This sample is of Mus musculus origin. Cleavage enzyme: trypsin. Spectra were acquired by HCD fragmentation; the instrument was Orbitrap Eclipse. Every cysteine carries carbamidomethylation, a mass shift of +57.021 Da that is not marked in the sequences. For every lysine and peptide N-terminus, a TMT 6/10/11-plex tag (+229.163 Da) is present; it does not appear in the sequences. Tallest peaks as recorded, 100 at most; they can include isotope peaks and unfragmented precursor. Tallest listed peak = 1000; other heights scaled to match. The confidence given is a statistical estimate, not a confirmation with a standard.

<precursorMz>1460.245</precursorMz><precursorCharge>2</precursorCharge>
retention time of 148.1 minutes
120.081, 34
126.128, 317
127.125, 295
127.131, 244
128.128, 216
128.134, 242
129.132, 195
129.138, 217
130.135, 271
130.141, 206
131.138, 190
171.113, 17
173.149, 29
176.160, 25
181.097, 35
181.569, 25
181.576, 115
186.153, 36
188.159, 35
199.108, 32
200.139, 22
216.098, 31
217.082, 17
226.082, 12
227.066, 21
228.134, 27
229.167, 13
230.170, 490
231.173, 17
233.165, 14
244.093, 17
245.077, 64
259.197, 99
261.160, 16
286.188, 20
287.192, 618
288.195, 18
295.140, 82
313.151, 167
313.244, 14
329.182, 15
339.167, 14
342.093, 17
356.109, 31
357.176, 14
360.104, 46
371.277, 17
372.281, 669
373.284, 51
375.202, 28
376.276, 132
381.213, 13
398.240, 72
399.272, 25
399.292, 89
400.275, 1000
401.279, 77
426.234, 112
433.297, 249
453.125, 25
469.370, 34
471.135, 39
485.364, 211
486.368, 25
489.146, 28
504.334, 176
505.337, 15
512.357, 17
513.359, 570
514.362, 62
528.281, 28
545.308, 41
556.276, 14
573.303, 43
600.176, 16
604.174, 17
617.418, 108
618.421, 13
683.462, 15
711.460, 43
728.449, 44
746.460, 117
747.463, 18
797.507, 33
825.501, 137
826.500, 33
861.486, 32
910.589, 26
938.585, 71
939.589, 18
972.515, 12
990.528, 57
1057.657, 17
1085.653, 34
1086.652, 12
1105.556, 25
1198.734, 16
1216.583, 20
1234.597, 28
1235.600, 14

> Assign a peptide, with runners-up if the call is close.
GIIPTNLFLQDEDEDEDELAGK, probability 99%

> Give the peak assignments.
120.081 -> imm(F), 126.128 -> reporter ion, 127.125 -> reporter ion, 127.131 -> reporter ion, 128.128 -> reporter ion, 128.134 -> reporter ion, 129.132 -> reporter ion, 129.138 -> reporter ion, 130.135 -> reporter ion, 130.141 -> reporter ion, 131.138 -> reporter ion, 171.113 -> PT-CO internal, 181.097 -> PT-H2O internal, 199.108 -> PT internal, 200.139 -> NL-CO internal, 216.098 -> TN internal, 217.082 -> DE-CO internal, 227.066 -> DE-H2O internal, 228.134 -> NL internal, 230.170 -> whole tag, 231.173 -> whole tag M+1, 233.165 -> LF-CO internal, 244.093 -> QD internal, 245.077 -> DE internal, 259.197 -> a1+, 261.160 -> LF internal, 287.192 -> b1+, 288.195 -> b1+ M+1, 295.140 -> PTN-H2O internal, 313.151 -> PTN internal, 329.182 -> TNL internal, 342.093 -> DED-H2O internal, 357.176 -> LQD internal, 360.104 -> DED internal, 372.281 -> a2+, 373.284 -> a2+ M+1, 375.202 -> NLF internal, 376.276 -> y1+, 400.275 -> b2+, 401.279 -> b2+ M+1, 426.234 -> IPTN internal, 433.297 -> y2+, 485.364 -> a3+, 486.368 -> a3+ M+1, 489.146 -> DEDE internal, 504.334 -> y3+, 505.337 -> y3+ M+1, 513.359 -> b3+, 514.362 -> b3+ M+1, 573.303 -> PTNLF internal, 617.418 -> y4+, 618.421 -> y4+ M+1, 683.462 -> a5+, 711.460 -> b5+, 728.449 -> y5-H2O+, 746.460 -> y5+, 747.463 -> y5+ M+1, 797.507 -> a6+, 825.501 -> b6+, 826.500 -> b6+ M+1, 861.486 -> y6+, 910.589 -> a7+, 938.585 -> b7+, 939.589 -> b7+ M+1, 972.515 -> y7-H2O+, 990.528 -> y7+, 1057.657 -> a8+, 1085.653 -> b8+, 1086.652 -> b8+ M+1, 1105.556 -> y8+, 1198.734 -> b9+, 1216.583 -> y9-H2O+, 1234.597 -> y9+, 1235.600 -> y9+ M+1

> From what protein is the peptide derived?
Wolframin (Wfs1, P56695), residues 258 to 279.